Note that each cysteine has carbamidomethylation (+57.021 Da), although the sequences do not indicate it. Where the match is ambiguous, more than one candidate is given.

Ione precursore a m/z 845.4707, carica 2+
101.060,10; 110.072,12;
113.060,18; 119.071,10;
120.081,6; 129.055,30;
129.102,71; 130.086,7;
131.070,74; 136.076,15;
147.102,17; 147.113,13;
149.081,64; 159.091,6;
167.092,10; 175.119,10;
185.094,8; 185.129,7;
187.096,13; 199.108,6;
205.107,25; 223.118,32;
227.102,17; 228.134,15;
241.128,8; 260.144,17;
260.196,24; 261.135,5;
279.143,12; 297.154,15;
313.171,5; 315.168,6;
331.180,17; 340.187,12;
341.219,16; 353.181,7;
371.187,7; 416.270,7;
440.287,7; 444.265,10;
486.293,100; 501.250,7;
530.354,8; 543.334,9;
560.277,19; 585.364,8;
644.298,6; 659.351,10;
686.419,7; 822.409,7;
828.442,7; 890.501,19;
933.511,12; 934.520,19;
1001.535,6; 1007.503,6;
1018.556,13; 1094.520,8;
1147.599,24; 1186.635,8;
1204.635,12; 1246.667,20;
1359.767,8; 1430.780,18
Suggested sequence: MKALVEQGFTVPEIK
Confidence: high, 90%
Modified residues: none
Elemental formula: C77H128N18O22S
Monoisotopic mass: 1688.9171 Da
Error: +5.7 ppm
Bonds covered: 11 of 14
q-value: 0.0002
Measured neutral mass: 1688.927 Da
Order taken from the database: M1-K2, G8-F9, P12-E13
Fragment assignments: y1 (147.11); y2 (260.20); y4 (486.29); y5 (585.36); y6 (686.42); y8 (890.50); y9 (1018.56); y10 (1147.60); y11 (1246.67); y12 (1359.77); y13 (1430.78); b2 (260.14); b3 (331.18); b4 (444.27); b5 (543.33); b11 (1204.64); y1-H2O (129.10); y1-NH3 (130.09); y9-NH3 (1001.54); b3-H2O (313.17); b11-H2O (1186.64); a4 (416.27); internal PEI (340.19); imm. F (120.08)

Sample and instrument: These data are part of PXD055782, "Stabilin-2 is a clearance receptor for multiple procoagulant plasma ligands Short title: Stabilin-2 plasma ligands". The biological material was derived from Homo sapiens. The sample: material: cultured cells incubated with human plasma; treatment: human plasma and biotin (TurboID proximity labeling); extract: streptavidin pull-down of biotinylated proteins. The protein sample was treated with trypsin for digestion. MS/MS on Q Exactive, fragmentation by HCD.